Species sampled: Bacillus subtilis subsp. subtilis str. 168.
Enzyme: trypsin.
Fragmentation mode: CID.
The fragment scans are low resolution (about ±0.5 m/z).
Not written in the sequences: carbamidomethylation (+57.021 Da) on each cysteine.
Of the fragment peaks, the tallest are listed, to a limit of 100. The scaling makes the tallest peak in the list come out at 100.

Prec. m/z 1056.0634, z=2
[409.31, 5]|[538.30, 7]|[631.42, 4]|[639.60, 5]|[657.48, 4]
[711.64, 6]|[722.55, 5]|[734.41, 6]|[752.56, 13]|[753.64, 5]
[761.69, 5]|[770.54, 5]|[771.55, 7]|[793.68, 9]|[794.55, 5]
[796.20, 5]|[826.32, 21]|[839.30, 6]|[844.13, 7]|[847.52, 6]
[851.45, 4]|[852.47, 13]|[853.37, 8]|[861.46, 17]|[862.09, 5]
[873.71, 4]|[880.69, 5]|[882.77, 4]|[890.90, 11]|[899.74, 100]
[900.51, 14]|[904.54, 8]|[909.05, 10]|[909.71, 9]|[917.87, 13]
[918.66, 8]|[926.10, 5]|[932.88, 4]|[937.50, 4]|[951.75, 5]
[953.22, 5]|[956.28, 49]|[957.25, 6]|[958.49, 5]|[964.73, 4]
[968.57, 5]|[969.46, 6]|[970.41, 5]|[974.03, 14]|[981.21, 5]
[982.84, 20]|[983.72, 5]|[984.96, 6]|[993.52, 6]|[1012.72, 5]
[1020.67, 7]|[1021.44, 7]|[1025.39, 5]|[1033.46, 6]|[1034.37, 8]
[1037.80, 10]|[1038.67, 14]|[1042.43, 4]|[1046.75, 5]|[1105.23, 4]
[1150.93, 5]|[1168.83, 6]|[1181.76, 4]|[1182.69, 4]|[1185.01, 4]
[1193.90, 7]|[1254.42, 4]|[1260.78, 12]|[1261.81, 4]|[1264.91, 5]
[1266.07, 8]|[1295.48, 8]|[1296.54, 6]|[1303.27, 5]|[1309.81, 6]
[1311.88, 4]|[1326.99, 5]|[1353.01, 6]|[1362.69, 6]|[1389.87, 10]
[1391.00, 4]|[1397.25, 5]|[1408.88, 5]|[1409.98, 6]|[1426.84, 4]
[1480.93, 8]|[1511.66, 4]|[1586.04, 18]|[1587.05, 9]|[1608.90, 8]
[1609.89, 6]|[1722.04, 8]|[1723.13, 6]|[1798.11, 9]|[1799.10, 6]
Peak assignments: y(5) (631.42), y(7) (847.52), y(9) (1046.75), y(11) (1260.78), y(12) (1389.87), y(14) (1586.04), y(14)^2+ (793.68), y(16) (1798.11), y(16)^2+ (899.74), y(17)^2+ (956.28), b(7) (722.55), b(11) (1193.90), b(12) (1264.91), b(14) (1480.93), b(15) (1608.90), b(16) (1722.04), b(18)^2+ (982.84), a(10) (1037.80), y(11) 13C (1261.81), y(12) 13C (1391.00), y(14) 13C (1587.05), b(15) 13C (1609.89), b(16) 13C (1723.13), y(16) 13C (1799.10)
Putative peptide: SLLPDPVETLKASEQLLEE
How sure: 99%
Calculated monoisotopic mass: 2110.1045 Da | Precursor mass error: +3.7 ppm | Intensity explained: 40% | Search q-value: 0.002 | Precursor neutral mass: 2110.112 Da